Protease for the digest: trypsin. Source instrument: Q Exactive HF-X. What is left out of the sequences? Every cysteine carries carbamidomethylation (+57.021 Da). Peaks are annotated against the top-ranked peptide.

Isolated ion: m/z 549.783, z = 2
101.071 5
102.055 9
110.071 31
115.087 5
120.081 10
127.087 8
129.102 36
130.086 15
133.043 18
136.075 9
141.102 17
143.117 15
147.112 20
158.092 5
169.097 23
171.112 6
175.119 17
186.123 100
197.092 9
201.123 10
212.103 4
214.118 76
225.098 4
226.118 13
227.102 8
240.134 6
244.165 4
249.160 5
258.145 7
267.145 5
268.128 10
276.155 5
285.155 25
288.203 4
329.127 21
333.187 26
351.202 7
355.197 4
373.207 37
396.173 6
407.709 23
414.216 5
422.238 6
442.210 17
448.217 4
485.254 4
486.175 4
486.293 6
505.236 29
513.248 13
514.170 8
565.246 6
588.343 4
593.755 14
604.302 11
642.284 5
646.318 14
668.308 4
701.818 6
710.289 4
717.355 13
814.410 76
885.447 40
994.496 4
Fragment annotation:
y1 +K	147.112
y2 +E	276.155
y3 +P	373.207
y4 +L	486.293
y5 +C	646.318
y6 +A	717.355
y7 +P	814.410
y7++	407.709
y8 +A	885.447
b2 +NV	214.118
b3 +A	285.155
y1-H2O	129.102
y1-NH3	130.086
y2-H2O	258.145
y3-H2O	355.197
b2-NH3	197.092
b3-H2O	267.145
b3-NH3	268.128
a2	186.123
internal AP-CO	141.102
internal VA-CO	143.117
internal AP	169.097
internal VA	171.112
internal PE	227.102
internal APA	240.134
internal PAC	329.127
internal PACL	442.210
internal PACLPE	668.308
immonium E	102.055
immonium C(cam)	133.043
Top candidate: NVAPACLPEK
Estimated confidence: 99%
Chemical formula: C47H79N13O15S
Theoretical neutral mass: 1097.5539 Da
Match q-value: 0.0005
Neutral mass: 1097.551 Da
Residues whose order the peaks leave open: N1-V2